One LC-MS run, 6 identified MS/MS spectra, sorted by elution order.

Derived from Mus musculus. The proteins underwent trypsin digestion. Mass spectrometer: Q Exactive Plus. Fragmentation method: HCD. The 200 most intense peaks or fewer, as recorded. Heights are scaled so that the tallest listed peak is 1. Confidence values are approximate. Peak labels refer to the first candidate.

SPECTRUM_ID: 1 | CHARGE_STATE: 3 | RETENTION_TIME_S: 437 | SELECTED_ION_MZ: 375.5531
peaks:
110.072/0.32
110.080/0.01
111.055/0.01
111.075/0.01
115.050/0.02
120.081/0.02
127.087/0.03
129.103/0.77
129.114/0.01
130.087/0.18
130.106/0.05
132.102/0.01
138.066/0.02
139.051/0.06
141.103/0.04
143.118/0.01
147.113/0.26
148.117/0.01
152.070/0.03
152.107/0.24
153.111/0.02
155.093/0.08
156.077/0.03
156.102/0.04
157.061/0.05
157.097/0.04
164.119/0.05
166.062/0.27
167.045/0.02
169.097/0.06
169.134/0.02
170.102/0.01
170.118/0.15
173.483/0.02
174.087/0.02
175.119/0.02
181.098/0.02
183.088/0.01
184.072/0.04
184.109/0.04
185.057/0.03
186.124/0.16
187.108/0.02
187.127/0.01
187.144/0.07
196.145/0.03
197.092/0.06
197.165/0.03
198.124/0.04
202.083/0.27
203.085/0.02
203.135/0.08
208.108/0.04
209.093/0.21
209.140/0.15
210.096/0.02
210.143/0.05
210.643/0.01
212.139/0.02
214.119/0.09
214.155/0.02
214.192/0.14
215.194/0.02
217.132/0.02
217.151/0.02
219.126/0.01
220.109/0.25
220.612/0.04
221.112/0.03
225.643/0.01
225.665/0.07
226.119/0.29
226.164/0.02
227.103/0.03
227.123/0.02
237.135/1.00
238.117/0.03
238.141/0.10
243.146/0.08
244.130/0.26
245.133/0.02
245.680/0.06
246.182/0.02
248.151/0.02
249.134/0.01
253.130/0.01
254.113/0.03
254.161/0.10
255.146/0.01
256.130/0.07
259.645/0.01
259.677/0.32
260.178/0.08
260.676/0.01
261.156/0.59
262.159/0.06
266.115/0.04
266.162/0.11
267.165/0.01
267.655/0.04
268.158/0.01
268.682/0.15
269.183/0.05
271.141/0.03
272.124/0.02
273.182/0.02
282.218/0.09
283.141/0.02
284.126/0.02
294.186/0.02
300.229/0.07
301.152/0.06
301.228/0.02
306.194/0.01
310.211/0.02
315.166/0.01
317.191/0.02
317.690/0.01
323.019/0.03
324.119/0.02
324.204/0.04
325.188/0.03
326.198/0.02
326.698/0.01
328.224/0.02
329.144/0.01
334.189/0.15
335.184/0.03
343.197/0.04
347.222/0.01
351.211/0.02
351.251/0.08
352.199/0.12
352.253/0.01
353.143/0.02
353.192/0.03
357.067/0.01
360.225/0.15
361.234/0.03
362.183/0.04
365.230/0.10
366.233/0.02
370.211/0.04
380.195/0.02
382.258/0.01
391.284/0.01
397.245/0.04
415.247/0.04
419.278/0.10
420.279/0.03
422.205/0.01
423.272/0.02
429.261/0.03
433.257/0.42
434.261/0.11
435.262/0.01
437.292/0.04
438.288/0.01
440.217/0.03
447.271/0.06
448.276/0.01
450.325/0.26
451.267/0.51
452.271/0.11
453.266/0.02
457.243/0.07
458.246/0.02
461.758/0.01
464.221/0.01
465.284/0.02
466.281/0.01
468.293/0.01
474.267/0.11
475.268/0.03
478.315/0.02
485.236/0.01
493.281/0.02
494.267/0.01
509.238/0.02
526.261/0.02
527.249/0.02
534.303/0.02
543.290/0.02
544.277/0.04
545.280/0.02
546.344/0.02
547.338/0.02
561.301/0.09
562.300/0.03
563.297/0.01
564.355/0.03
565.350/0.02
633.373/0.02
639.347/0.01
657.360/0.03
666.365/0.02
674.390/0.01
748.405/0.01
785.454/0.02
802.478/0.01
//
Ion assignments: 147.113 (y1) | 261.156 (y2) | 360.225 (y3) | 474.267 (y4) | 561.301 (y5) | 674.390 (y6) | 237.135 (b2) | 451.267 (b3) | 564.355 (b4) | 326.198 (b5++) | 129.103 (y1-H2O) | 130.087 (y1-NH3) | 243.146 (y2-H2O) | 244.130 (y2-NH3) | 343.197 (y3-NH3) | 457.243 (y4-NH3) | 543.290 (y5-H2O) | 544.277 (y5-NH3) | 657.360 (y6-NH3) | 219.126 (b2-H2O) | 433.257 (b3-H2O) | 217.132 (b3-H2O++) | 546.344 (b4-H2O) | 633.373 (b5-H2O) | 317.191 (b5-H2O++) | 748.405 (b6-NH3) | 209.140 (a2) | 423.272 (a3) | 283.141 (internal SNV-H2O) | 301.152 (internal SNV) | 315.166 (internal ISN) | 465.284 (internal HK(hib)I) | 110.072 (H immonium) | 111.075 (H immonium iso1) | 130.106 (y1-H2O iso1) | 148.117 (y1 iso1) | 210.143 (a2 iso1) | 238.141 (b2 iso1) | 245.133 (y2-NH3 iso1) | 262.159 (y2 iso1) | 317.690 (b5-H2O++ iso1) | 326.698 (b5++ iso1) | 434.261 (b3-H2O iso1) | 435.262 (b3-H2O iso2) | 452.271 (b3 iso1) | 458.246 (y4-NH3 iso1) | 475.268 (y4 iso1) | 545.280 (y5-NH3 iso1) | 562.300 (y5 iso1)
Possible identities: {"VHK(hib)ISNVNK": 0.90}
Explained intensity: 46%

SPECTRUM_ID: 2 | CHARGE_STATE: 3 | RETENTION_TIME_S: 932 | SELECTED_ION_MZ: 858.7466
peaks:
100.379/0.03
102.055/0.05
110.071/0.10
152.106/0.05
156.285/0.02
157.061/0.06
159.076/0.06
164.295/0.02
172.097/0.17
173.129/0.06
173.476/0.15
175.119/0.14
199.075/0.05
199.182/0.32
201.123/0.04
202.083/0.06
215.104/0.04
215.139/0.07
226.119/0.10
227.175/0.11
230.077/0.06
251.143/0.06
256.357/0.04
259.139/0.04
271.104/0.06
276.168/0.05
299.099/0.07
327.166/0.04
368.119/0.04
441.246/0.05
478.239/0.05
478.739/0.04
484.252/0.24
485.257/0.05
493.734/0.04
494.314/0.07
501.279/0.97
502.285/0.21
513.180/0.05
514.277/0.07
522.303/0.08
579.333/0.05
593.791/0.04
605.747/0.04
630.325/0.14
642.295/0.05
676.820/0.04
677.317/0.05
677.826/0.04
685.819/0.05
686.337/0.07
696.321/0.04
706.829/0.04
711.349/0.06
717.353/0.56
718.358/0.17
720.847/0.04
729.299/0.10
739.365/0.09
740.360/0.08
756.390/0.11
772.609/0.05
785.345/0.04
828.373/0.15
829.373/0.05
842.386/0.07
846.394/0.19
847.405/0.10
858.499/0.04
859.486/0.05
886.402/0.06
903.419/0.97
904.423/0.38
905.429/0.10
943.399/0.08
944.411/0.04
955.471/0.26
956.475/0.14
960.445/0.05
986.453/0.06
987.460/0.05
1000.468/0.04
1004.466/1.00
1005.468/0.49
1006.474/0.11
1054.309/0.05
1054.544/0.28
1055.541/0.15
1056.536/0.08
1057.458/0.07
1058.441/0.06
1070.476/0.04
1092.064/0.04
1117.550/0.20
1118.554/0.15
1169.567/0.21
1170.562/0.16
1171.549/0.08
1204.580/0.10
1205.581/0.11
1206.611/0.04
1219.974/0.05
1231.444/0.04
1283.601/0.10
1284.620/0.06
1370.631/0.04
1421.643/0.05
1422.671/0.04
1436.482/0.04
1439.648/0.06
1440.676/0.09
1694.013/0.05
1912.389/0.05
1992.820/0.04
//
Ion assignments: 175.119 (y1) | 276.168 (y2) | 501.279 (y4) | 251.143 (y4++) | 630.325 (y5) | 717.353 (y6) | 846.394 (y7) | 903.419 (y8) | 1004.466 (y9) | 1117.550 (y10) | 1204.580 (y11) | 227.175 (b2) | 955.471 (b8) | 478.239 (b8++) | 1054.544 (b9) | 1169.567 (b10) | 1283.601 (b11) | 1370.631 (b12) | 685.819 (b12++) | 259.139 (y2-NH3) | 484.252 (y4-NH3) | 828.373 (y7-H2O) | 886.402 (y8-NH3) | 986.453 (y9-H2O) | 493.734 (y9-H2O++) | 593.791 (y11-H2O++) | 676.820 (b12-H2O++) | 677.317 (b12-NH3++) | 1439.648 (b13-H2O) | 199.182 (a2) | 159.076 (internal TG) | 173.129 (internal IS-CO) | 201.123 (internal IS) | 202.083 (internal NS) | 215.104 (internal VD) | 215.139 (internal LT) | 226.119 (internal PQ) | 230.077 (internal DN) | 327.166 (internal PQT) | 102.055 (E immonium) | 110.071 (H immonium) | 478.739 (b8++ iso1) | 485.257 (y4-NH3 iso1) | 502.285 (y4 iso1) | 718.358 (y6 iso1) | 829.373 (y7-H2O iso1) | 847.405 (y7 iso1) | 904.423 (y8 iso1) | 905.429 (y8 iso2) | 956.475 (b8 iso1) | 987.460 (y9-H2O iso1) | 1005.468 (y9 iso1) | 1006.474 (y9 iso2) | 1055.541 (b9 iso1) | 1056.536 (b9 iso2) | 1118.554 (y10 iso1) | 1170.562 (b10 iso1) | 1205.581 (y11 iso1)
Possible identities: {"IISSHGC(cam)K(lac)VDNSSLTGESEPQTR": 0.90}
Explained intensity: 75%

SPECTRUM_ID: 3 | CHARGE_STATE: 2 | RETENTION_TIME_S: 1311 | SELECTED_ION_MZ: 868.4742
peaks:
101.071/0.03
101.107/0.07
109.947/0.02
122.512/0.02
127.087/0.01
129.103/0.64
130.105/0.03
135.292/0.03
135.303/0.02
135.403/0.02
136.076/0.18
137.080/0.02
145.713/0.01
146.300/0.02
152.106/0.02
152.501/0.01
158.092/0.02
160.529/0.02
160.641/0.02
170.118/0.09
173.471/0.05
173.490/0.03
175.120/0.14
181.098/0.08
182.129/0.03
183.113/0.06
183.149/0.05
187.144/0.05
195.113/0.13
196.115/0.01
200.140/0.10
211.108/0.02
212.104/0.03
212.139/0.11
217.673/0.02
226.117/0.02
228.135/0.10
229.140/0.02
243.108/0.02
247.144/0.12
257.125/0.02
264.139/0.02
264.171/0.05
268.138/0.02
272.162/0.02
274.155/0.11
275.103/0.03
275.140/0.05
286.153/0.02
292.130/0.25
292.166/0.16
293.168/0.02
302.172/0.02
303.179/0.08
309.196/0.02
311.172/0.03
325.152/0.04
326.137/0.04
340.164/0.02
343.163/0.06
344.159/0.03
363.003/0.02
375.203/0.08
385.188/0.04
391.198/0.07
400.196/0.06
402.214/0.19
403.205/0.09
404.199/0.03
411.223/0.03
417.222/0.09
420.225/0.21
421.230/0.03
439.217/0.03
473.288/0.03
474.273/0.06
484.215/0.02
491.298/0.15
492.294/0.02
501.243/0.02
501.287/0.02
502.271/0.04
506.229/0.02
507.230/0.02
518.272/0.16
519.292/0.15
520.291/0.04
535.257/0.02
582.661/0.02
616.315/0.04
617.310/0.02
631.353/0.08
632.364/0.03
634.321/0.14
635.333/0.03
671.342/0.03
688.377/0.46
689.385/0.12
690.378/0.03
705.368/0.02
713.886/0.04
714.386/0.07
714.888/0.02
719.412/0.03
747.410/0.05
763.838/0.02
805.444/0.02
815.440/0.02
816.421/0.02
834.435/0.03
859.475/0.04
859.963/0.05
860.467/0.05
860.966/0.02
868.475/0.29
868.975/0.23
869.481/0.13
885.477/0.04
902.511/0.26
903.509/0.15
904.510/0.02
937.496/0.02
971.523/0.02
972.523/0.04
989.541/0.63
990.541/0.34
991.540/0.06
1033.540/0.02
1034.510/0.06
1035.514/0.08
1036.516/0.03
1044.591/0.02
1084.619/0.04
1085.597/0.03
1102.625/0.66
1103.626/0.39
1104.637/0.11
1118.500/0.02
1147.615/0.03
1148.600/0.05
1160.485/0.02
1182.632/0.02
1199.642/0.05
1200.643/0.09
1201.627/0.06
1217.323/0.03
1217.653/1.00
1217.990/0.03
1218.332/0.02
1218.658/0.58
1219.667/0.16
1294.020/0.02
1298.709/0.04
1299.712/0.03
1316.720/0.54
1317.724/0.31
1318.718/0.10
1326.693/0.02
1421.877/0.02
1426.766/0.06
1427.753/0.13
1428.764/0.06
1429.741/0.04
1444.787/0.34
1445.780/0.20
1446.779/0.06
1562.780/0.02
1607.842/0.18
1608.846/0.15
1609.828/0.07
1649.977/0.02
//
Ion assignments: 175.120 (y1) | 303.179 (y2) | 417.222 (y3) | 518.272 (y4) | 631.353 (y5) | 688.377 (y6) | 902.511 (y7) | 989.541 (y8) | 1102.625 (y9) | 1217.653 (y10) | 1316.720 (y11) | 1444.787 (y12) | 1607.842 (y13) | 292.166 (b2) | 420.225 (b3) | 519.292 (b4) | 634.321 (b5) | 747.410 (b6) | 834.435 (b7) | 158.092 (y1-NH3) | 286.153 (y2-NH3) | 400.196 (y3-NH3) | 501.243 (y4-NH3) | 885.477 (y7-NH3) | 971.523 (y8-H2O) | 972.523 (y8-NH3) | 1084.619 (y9-H2O) | 1085.597 (y9-NH3) | 1199.642 (y10-H2O) | 1298.709 (y11-H2O) | 1426.766 (y12-H2O) | 1427.753 (y12-NH3) | 713.886 (y12-H2O++) | 714.386 (y12-NH3++) | 274.155 (b2-H2O) | 275.140 (b2-NH3) | 402.214 (b3-H2O) | 501.287 (b4-H2O) | 502.271 (b4-NH3) | 616.315 (b5-H2O) | 816.421 (b7-H2O) | 101.107 (a1) | 264.171 (a2) | 491.298 (a4) | 719.412 (a6) | 859.475 (p-H2O++) | 859.963 (p-NH3++) | 868.475 (p++) | 200.140 (internal QV-CO) | 228.135 (internal QV) | 243.108 (internal NQ) | 272.162 (internal K(hib)G) | 292.130 (internal YQ) | 302.172 (internal SK(hib)) | 343.163 (internal QVD) | 344.159 (internal TNQ) | 391.198 (internal YQV) | 506.229 (internal YQVD) | 101.071 (Q immonium) | 136.076 (Y immonium) | 137.080 (Y immonium iso1) | 229.140 (internal QV iso1) | 293.168 (b2 iso1) | 421.230 (b3 iso1) | 520.291 (b4 iso1) | 689.385 (y6 iso1) | 714.888 (y12-NH3++ iso1) | 860.467 (p-NH3++ iso1) | 860.966 (p-NH3++ iso2) | 868.975 (p++ iso1) | 869.481 (p++ iso2) | 903.509 (y7 iso1) | 904.510 (y7 iso2) | 990.541 (y8 iso1) | 991.540 (y8 iso2) | 1103.626 (y9 iso1) | 1104.637 (y9 iso2) | 1218.658 (y10 iso1) | 1219.667 (y10 iso2) | 1299.712 (y11-H2O iso1) | 1317.724 (y11 iso1) | 1318.718 (y11 iso2) | 1428.764 (y12-NH3 iso1) | 1445.780 (y12 iso1) | 1446.779 (y12 iso2) | 1608.846 (y13 iso1)
Possible identities: {"KYQVDLSK(hib)GLTNQR": 0.90}
Explained intensity: 77%

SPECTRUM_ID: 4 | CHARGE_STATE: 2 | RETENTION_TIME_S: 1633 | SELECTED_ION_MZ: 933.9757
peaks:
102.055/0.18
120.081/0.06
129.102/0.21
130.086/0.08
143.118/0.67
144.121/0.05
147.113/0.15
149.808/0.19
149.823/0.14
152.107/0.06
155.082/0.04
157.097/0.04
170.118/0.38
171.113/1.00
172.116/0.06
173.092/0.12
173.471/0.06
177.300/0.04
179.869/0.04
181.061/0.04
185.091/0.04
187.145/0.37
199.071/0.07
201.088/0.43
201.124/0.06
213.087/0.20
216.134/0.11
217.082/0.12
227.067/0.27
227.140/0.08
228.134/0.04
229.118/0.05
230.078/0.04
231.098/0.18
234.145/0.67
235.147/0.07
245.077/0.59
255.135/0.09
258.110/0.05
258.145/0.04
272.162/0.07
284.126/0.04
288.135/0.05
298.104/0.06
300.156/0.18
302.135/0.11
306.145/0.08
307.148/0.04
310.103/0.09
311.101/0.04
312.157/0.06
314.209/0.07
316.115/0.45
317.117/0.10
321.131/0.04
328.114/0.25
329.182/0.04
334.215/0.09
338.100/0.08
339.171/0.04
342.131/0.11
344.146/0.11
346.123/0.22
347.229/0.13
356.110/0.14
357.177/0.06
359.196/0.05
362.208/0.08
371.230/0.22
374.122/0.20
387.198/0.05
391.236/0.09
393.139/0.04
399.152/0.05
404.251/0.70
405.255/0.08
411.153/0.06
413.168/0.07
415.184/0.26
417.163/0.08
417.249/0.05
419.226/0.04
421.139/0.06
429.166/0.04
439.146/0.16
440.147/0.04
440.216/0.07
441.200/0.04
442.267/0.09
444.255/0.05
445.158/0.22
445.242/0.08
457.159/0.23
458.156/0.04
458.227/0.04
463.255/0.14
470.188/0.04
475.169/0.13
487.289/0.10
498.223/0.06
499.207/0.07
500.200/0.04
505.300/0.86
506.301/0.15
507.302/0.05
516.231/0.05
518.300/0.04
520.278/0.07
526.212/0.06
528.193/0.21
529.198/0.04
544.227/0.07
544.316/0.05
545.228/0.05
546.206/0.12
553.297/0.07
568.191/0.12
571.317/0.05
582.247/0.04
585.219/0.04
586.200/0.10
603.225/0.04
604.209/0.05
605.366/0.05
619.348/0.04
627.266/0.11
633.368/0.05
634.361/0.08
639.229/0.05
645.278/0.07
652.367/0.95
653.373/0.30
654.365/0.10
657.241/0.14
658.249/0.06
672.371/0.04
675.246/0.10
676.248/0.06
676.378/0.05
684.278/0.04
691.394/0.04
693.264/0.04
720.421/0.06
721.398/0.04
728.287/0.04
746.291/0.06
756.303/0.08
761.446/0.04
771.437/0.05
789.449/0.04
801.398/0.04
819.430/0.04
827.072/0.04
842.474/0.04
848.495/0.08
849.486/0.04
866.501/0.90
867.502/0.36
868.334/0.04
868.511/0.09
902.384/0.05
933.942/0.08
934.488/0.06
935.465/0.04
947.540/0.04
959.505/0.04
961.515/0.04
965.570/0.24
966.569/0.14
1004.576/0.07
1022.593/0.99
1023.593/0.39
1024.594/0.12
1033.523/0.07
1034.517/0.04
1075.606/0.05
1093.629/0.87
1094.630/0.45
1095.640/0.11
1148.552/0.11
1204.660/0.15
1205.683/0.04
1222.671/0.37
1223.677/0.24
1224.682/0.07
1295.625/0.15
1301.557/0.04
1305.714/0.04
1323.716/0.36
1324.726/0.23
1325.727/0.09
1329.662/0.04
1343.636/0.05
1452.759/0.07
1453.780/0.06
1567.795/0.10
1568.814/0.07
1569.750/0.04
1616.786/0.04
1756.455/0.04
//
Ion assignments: 147.113 (y1) | 234.145 (y2) | 347.229 (y3) | 404.251 (y4) | 505.300 (y5) | 652.367 (y6) | 866.501 (y7) | 965.570 (y8) | 1022.593 (y9) | 1093.629 (y10) | 1222.671 (y11) | 1323.716 (y12) | 1452.759 (y13) | 1567.795 (y14) | 171.113 (b2) | 300.156 (b3) | 415.184 (b4) | 544.227 (b5) | 645.278 (b6) | 902.384 (b9) | 129.102 (y1-H2O) | 130.086 (y1-NH3) | 216.134 (y2-H2O) | 487.289 (y5-H2O) | 634.361 (y6-H2O) | 848.495 (y7-H2O) | 1004.576 (y9-H2O) | 1204.660 (y11-H2O) | 1305.714 (y12-H2O) | 526.212 (b5-H2O) | 627.266 (b6-H2O) | 756.303 (b7-H2O) | 1616.786 (b15-NH3) | 143.118 (a2) | 272.162 (a3) | 516.231 (a5) | 157.097 (internal GV) | 173.092 (internal AE-CO) | 201.088 (internal AE) | 201.124 (internal LS) | 213.087 (internal ET-H2O) | 217.082 (internal ED-CO) | 227.067 (internal ED-H2O) | 228.134 (internal AGV) | 231.098 (internal ET) | 245.077 (internal ED) | 258.110 (internal EAG) | 258.145 (internal GLS) | 284.126 (internal TEA-H2O) | 288.135 (internal FTG-H2O) | 298.104 (internal AED-H2O) | 302.135 (internal TEA) | 306.145 (internal FTG) | 314.209 (internal VK(hib)) | 316.115 (internal AED) | 328.114 (internal DET-H2O) | 334.215 (internal K(hib)F-CO) | 346.123 (internal DET) | 356.110 (internal EDE-H2O) | 357.177 (internal EAGV) | 359.196 (internal TGLS) | 362.208 (internal K(hib)F) | 371.230 (internal GVK(hib)) | 374.122 (internal EDE) | 442.267 (internal AGVK(hib)) | 445.158 (internal AEDE) | 463.255 (internal K(hib)FT) | 475.169 (internal EDET) | 518.300 (internal GVK(hib)F) | 520.278 (internal K(hib)FTG) | 102.055 (E immonium) | 120.081 (F immonium) | 144.121 (a2 iso1) | 172.116 (b2 iso1) | 235.147 (y2 iso1) | 307.148 (internal FTG iso1) | 317.117 (internal AED iso1) | 405.255 (y4 iso1) | 506.301 (y5 iso1) | 507.302 (y5 iso2) | 545.228 (b5 iso1) | 653.373 (y6 iso1) | 867.502 (y7 iso1) | 868.511 (y7 iso2) | 966.569 (y8 iso1) | 1023.593 (y9 iso1) | 1024.594 (y9 iso2) | 1094.630 (y10 iso1) | 1095.640 (y10 iso2) | 1223.677 (y11 iso1) | 1224.682 (y11 iso2) | 1324.726 (y12 iso1) | 1325.727 (y12 iso2)
Possible identities: {"VAEDETEAGVK(hib)FTGLSK": 0.90}
Explained intensity: 72%

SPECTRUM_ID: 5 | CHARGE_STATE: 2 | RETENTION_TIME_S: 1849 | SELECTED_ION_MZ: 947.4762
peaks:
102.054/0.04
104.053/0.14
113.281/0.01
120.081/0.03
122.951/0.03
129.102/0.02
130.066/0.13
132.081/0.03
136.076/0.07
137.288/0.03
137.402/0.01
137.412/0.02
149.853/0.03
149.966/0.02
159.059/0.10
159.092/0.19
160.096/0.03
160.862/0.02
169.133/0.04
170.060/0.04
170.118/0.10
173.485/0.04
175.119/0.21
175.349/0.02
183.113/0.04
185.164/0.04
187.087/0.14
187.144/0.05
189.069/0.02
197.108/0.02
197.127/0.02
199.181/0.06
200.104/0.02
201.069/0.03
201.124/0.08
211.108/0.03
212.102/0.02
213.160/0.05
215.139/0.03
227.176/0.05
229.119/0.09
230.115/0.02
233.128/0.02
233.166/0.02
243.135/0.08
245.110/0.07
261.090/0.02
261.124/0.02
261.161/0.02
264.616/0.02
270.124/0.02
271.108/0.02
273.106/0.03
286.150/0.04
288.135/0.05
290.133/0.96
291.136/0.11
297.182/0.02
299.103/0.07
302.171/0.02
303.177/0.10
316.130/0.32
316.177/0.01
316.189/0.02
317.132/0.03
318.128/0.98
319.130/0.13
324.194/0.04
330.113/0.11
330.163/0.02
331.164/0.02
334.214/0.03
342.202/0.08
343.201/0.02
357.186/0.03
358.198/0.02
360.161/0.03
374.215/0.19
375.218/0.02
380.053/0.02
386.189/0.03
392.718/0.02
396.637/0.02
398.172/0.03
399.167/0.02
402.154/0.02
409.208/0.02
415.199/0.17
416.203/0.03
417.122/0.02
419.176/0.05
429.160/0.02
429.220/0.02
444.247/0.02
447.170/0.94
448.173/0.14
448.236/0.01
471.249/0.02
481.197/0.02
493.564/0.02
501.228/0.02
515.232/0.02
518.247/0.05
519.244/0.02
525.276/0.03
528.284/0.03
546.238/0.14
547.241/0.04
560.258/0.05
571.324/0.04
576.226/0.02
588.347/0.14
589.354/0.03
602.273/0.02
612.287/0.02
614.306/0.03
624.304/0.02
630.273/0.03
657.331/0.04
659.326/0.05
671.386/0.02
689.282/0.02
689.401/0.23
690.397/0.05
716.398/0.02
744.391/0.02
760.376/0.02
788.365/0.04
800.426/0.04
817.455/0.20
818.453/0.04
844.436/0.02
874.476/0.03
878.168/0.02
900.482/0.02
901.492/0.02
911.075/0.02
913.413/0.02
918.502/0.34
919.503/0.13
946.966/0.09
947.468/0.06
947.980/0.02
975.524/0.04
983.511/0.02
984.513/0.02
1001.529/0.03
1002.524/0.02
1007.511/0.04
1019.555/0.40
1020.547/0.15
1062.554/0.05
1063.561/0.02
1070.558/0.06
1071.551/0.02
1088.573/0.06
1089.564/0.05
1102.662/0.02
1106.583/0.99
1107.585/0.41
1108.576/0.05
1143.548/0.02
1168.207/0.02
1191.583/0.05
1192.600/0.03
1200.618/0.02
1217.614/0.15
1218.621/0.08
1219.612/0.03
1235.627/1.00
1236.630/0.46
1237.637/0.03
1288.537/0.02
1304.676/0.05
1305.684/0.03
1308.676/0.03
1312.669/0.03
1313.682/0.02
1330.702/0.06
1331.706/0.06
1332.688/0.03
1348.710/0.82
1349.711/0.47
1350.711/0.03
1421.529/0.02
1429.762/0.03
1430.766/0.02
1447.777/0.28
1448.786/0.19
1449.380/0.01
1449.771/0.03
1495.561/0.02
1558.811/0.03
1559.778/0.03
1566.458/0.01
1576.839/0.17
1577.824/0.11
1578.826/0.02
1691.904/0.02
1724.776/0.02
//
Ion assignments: 175.119 (y1) | 303.177 (y2) | 374.215 (y3) | 588.347 (y4) | 689.401 (y5) | 817.455 (y6) | 918.502 (y7) | 1019.555 (y8) | 1106.583 (y9) | 1235.627 (y10) | 1348.710 (y11) | 1447.777 (y12) | 318.128 (b2) | 447.170 (b3) | 546.238 (b4) | 659.326 (b5) | 788.365 (b6) | 286.150 (y2-NH3) | 357.186 (y3-NH3) | 571.324 (y4-NH3) | 671.386 (y5-H2O) | 800.426 (y6-NH3) | 1088.573 (y9-H2O) | 1217.614 (y10-H2O) | 1330.702 (y11-H2O) | 1429.762 (y12-H2O) | 1558.811 (y13-H2O) | 429.160 (b3-H2O) | 290.133 (a2) | 419.176 (a3) | 518.247 (a4) | 760.376 (a6) | 947.468 (p++) | 185.164 (internal VL-CO) | 200.104 (internal AQ) | 201.124 (internal EV-CO) | 211.108 (internal EV-H2O) | 212.102 (internal TQ-H2O) | 213.160 (internal VL) | 215.139 (internal LE-CO) | 229.119 (internal EV) | 230.115 (internal TQ) | 243.135 (internal LE) | 288.135 (internal WE-CO) | 316.130 (internal WE) | 316.189 (internal TK(hib)) | 324.194 (internal EVL-H2O) | 331.164 (internal TTQ) | 342.202 (internal EVL) | 415.199 (internal WEV) | 444.247 (internal QTK(hib)) | 471.249 (internal EVLE) | 528.284 (internal WEVL) | 102.054 (E immonium) | 104.053 (M immonium) | 159.092 (W immonium) | 160.096 (W immonium iso1) | 291.136 (a2 iso1) | 317.132 (internal WE iso1) | 319.130 (b2 iso1) | 375.218 (y3 iso1) | 416.203 (internal WEV iso1) | 448.173 (b3 iso1) | 547.241 (b4 iso1) | 589.354 (y4 iso1) | 818.453 (y6 iso1) | 919.503 (y7 iso1) | 1107.585 (y9 iso1) | 1218.621 (y10-H2O iso1) | 1236.630 (y10 iso1) | 1237.637 (y10 iso2) | 1331.706 (y11-H2O iso1) | 1349.711 (y11 iso1) | 1350.711 (y11 iso2) | 1430.766 (y12-H2O iso1) | 1448.786 (y12 iso1)
Possible identities: {"MWEVLESTTQTK(hib)AQR": 0.90}
Explained intensity: 75%

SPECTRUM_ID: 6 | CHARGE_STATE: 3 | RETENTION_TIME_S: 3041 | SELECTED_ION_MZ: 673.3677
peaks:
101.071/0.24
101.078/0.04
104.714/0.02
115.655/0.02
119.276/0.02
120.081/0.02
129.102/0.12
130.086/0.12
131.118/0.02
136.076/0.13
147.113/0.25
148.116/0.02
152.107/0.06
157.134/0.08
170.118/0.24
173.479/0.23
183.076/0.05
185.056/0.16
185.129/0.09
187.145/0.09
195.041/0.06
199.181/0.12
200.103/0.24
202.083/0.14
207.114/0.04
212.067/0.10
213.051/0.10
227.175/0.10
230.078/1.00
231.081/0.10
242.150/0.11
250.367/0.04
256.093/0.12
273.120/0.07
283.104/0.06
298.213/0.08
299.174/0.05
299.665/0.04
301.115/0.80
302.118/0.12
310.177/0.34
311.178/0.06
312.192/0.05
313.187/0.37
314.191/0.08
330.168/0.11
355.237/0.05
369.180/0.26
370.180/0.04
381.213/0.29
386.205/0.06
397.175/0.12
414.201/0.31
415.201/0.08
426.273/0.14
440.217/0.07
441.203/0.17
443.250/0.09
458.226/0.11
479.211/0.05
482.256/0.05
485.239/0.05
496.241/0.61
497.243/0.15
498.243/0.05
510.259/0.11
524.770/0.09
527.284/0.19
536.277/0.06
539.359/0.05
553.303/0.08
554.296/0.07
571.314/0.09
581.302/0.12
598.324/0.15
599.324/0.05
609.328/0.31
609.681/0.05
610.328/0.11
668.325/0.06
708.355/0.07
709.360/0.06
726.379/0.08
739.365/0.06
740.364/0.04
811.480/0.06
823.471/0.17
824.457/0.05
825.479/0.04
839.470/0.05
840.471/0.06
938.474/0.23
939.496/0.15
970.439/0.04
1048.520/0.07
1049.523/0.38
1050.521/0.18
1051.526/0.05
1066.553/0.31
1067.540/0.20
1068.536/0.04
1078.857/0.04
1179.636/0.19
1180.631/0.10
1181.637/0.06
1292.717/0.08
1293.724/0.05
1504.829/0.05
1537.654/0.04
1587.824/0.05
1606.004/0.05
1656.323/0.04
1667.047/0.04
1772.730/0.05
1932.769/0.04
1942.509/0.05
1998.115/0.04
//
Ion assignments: 147.113 (y1) | 310.177 (y2) | 381.213 (y3) | 496.241 (y4) | 609.328 (y5) | 823.471 (y6) | 938.474 (y7) | 1066.553 (y8) | 1179.636 (y9) | 1292.717 (y10) | 230.078 (b2) | 301.115 (b3) | 414.201 (b4) | 527.284 (b5) | 598.324 (b6) | 726.379 (b7) | 839.470 (b8) | 129.102 (y1-H2O) | 130.086 (y1-NH3) | 479.211 (y4-NH3) | 1048.520 (y8-H2O) | 1049.523 (y8-NH3) | 524.770 (y8-H2O++) | 212.067 (b2-H2O) | 213.051 (b2-NH3) | 283.104 (b3-H2O) | 397.175 (b4-NH3) | 510.259 (b5-NH3) | 581.302 (b6-NH3) | 1504.829 (b13-H2O) | 202.083 (a2) | 273.120 (a3) | 386.205 (a4) | 157.134 (internal AL-CO) | 185.129 (internal AL) | 199.181 (internal LL-CO) | 200.103 (internal AQ) | 227.175 (internal LL) | 242.150 (internal QL) | 298.213 (internal ALL) | 299.174 (internal NAL) | 313.187 (internal LAQ) | 330.168 (internal DK(hib)) | 355.237 (internal QLI) | 426.273 (internal LLAQ) | 443.250 (internal DK(hib)L) | 458.226 (internal QDK(hib)) | 571.314 (internal IQDK(hib)) | 101.071 (Q immonium) | 136.076 (Y immonium) | 148.116 (y1 iso1) | 231.081 (b2 iso1) | 302.118 (b3 iso1) | 311.178 (y2 iso1) | 314.191 (internal LAQ iso1) | 415.201 (b4 iso1) | 497.243 (y4 iso1) | 498.243 (y4 iso2) | 599.324 (b6 iso1) | 610.328 (y5 iso1) | 1050.521 (y8-NH3 iso1) | 1051.526 (y8-NH3 iso2) | 1180.631 (y9 iso1) | 1181.637 (y9 iso2) | 1293.724 (y10 iso1)
Possible identities: {"DNALLAQLIQDK(hib)LDAYK": 0.90}
Explained intensity: 74%